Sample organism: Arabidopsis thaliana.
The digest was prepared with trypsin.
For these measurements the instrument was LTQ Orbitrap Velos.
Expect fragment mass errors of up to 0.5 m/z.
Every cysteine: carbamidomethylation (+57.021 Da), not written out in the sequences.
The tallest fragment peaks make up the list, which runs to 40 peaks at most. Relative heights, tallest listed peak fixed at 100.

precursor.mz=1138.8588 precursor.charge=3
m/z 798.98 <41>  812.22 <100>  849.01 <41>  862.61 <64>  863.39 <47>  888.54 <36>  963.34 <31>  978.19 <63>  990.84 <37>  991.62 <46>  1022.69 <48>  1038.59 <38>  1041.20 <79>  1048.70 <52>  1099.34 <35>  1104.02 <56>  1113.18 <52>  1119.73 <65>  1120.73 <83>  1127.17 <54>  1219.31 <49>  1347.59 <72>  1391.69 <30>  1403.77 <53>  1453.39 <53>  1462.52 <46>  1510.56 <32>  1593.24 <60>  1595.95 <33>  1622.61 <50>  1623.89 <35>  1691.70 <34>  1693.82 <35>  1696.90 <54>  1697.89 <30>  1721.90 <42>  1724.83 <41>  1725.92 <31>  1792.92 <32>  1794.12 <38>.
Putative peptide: ADDSGFQSNNLWVGSLTPETTESDLT[+27.9949]ELFGR
Confidence: less likely
Observed mass: 3413.555 Da
Annotated peaks: 862.61 = y15^2+, 978.19 = y8, 990.84 = y18^2+, 1219.31 = b23^2+, 1347.59 = y24^2+, 1462.52 = b27^2+, 1622.61 = y14, 1691.70 = b16